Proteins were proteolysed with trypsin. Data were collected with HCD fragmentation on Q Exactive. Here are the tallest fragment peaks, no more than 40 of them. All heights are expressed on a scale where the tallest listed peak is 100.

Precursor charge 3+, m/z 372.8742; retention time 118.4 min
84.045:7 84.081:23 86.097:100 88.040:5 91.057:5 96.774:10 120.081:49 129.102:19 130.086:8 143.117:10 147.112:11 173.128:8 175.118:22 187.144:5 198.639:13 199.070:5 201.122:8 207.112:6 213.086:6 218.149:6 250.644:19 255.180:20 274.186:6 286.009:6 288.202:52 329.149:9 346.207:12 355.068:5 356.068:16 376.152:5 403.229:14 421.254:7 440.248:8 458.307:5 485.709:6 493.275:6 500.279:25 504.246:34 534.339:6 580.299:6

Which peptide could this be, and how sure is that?
KIM(ox)DLPDLR, confident

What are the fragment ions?
86.097  Imm-L/I
288.202  y2
504.246  b4
500.279  y4
84.081  Imm-K-NH3
175.118  y1
250.644  y4(2+)
403.229  y3
440.248  b4-CH4SO
213.086  int. PD
376.152  int. IM(ox)D
88.040  Imm-D

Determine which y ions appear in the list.
y1, y2, y3 and y4.

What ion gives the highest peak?
What appears at m/z 86.097 is Imm-L/I, namely the immonium ion of leucine or isoleucine.

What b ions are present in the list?
b4.